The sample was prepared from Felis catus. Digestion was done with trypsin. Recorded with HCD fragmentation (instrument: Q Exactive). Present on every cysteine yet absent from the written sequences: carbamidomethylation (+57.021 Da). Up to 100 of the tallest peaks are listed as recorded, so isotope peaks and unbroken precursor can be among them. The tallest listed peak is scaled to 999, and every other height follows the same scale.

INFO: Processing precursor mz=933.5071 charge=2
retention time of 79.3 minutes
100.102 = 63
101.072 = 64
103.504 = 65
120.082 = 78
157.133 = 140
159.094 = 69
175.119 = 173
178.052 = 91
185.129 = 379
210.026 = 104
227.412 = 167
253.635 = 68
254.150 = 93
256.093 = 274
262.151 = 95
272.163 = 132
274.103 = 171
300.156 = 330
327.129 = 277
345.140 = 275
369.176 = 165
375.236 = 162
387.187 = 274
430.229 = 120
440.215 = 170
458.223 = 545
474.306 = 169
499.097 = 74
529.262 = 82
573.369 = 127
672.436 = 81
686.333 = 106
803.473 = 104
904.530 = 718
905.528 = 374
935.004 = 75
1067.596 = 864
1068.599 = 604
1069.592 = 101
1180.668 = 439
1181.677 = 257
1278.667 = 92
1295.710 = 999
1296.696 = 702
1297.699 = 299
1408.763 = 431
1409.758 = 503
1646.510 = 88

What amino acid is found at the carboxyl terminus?
Arginine, symbol R.

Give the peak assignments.
175.119 (y1) | 262.151 (y2) | 375.236 (y3) | 474.306 (y4) | 573.369 (y5) | 672.436 (y6) | 803.473 (y7) | 904.530 (y8) | 1067.596 (y9) | 1180.668 (y10) | 1295.710 (y11) | 1408.763 (y12) | 185.129 (b2) | 300.156 (b3) | 387.187 (b4) | 458.223 (b5) | 686.333 (b7) | 1278.667 (y11-17) | 369.176 (b4-18) | 440.215 (b5-18) | 157.133 (a2) | 272.163 (a3) | 430.229 (a5) | 256.093 (internal ADS-18) | 274.103 (internal ADS) | 345.140 (internal ADSA) | 905.528 (y8+i) | 1068.599 (y9+i) | 1181.677 (y10+i) | 1409.758 (y12+i)

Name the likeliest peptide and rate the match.
1) LADSAIDLYTMVVVLSR (confident)

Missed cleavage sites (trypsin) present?
The peptide contains none.

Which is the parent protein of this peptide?
Very long-chain specific acyl-CoA dehydrogenase, mitochondrial (ACADVL, A0ABI7XNW4), residues 596 to 612.